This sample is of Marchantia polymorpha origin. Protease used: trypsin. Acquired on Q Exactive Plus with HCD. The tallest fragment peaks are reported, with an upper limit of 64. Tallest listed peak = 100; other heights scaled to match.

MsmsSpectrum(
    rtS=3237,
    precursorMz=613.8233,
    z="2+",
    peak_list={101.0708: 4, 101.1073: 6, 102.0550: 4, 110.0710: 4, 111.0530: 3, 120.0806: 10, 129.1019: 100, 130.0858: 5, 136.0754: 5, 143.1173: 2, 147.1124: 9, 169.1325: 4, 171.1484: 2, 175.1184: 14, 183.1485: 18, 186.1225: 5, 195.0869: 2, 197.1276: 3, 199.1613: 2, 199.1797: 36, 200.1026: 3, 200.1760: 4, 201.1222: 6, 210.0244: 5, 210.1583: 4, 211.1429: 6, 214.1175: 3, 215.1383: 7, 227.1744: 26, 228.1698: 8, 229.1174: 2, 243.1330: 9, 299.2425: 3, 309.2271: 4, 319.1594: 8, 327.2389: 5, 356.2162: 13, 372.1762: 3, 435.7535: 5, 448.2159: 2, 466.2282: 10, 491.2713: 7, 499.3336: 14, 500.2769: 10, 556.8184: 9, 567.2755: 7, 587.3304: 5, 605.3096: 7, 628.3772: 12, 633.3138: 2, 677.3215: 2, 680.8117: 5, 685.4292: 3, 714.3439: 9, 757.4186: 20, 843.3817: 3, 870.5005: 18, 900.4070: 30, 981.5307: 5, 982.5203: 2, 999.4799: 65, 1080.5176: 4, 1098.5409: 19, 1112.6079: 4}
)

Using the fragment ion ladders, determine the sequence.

The precursor appears at m/z 613.8233 with charge 2+; its neutral mass is 1225.632 Da.

From a start of water plus a proton (19.018), the y ions read from the C-terminal end:
y1 147.1124: +128.0946 = K
y3 319.1594: +172.0470 = maybe D + G; order not shown
y4 466.2282: +147.0688 = F
y5 567.2755: +101.0473 = T
y6 714.3439: +147.0684 = F
y7 843.3817: +129.0378 = E
y8 900.4070: +57.0253 = G
y9 999.4799: +99.0729 = V
y10 1098.5409: +99.0610 = V
Mass difference, last y ion to MH+: 128.10 = K

The b-ion series, read from the N-terminus, with a start of 1.007 (one proton):
b2 228.1698: +227.1625 = maybe K + V; order not shown
b3 327.2389: +99.0691 = V

Partial sequence: KVVGEFTF[gap 172.0470]K.

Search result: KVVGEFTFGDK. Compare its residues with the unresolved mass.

GD weighs 172.048, for the gap of 172.0470.
Calculated mass 1225.634 Da; observed 1225.632 Da.

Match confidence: firm, 99%
What each peak is:
m/z 101.1073: a1+
m/z 102.0550: imm(E)
m/z 120.0806: imm(F)
m/z 129.1019: y1-H2O+
m/z 130.0858: y1-NH3+
m/z 147.1124: y1+
m/z 200.1760: a2+
m/z 210.1583: b2-H2O+
m/z 211.1429: b2-NH3+
m/z 228.1698: b2+
m/z 299.2425: a3+
m/z 309.2271: b3-H2O+
m/z 319.1594: y3+
m/z 327.2389: b3+
m/z 448.2159: y4-H2O+
m/z 466.2282: y4+
m/z 567.2755: y5+
m/z 605.3096: precursor-NH3++
m/z 714.3439: y6+
m/z 843.3817: y7+
m/z 900.4070: y8+
m/z 999.4799: y9+
m/z 1098.5409: y10+
Probable second peptide in the scan: ILELEEPVKR [z=2] - y1+ 175.1184, b2+ 227.1744, b3+ 356.2162, y4+ 499.3336, y5+ 628.3772, y6+ 757.4186, y7+ 870.5005